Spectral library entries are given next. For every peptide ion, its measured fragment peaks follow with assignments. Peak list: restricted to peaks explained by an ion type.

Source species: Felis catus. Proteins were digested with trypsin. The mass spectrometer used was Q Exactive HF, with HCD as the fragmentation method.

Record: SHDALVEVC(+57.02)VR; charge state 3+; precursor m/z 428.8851
72.082 100 V immonium
84.045 9 E-H2O immonium
86.097 55 L/I immonium
102.055 12 E immonium
110.072 29 H immonium
112.087 1 R-NH3 immonium
133.043 3 C(cam) immonium
158.092 5 y1-NH3
175.119 22 y1
225.098 11 b2
232.111 4 int VC(+57.02)-CO
260.106 2 int VC(+57.02)
267.149 3 y4²⁺
274.187 3 y2
322.112 2 b3-H2O
340.125 7 b3
411.161 14 b4
417.190 2 y3-NH3
434.218 11 y3
522.265 6 y9-NH3²⁺
524.252 6 b5
533.287 5 y4
644.313 1 y5-H2O
662.328 5 y5
Reliability: 99%